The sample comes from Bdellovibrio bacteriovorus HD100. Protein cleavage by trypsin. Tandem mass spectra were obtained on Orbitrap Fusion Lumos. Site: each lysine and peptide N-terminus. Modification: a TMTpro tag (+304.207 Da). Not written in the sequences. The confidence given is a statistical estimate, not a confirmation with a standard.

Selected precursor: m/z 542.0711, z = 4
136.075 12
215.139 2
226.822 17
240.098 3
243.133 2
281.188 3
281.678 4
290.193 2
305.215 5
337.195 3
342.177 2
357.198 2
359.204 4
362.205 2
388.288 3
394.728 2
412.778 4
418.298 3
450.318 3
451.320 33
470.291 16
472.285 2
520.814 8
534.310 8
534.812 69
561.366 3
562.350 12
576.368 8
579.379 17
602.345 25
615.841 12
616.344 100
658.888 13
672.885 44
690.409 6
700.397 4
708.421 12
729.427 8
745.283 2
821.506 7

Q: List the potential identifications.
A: SKDEYILEQK
Reliability: confident, 99%
Also possible: n/a

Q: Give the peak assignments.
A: 451.320 -> y(1)+ | 579.379 -> y(2)+ | 290.193 -> y(2)++ | 708.421 -> y(3)+ | 821.506 -> y(4)+ | 412.778 -> b(2)++ | 470.291 -> b(3)++ | 534.812 -> b(4)++ | 616.344 -> b(5)++ | 672.885 -> b(6)++ | 729.427 -> b(7)++ | 561.366 -> y(2)-H2O+ | 562.350 -> y(2)-NH3+ | 281.678 -> y(2)-NH3++ | 690.409 -> y(3)-H2O+ | 215.139 -> internal-LE-CO | 243.133 -> internal-LE | 136.075 -> immonium Y | 305.215 -> tag ion
Looks chimeric with: LSAM(ox)EAVEIPSR/3 at m/z 541.63, with 359.204 -> y(3)+ | 472.285 -> y(4)+ | 576.368 -> b(3)+ | 700.397 -> y(6)+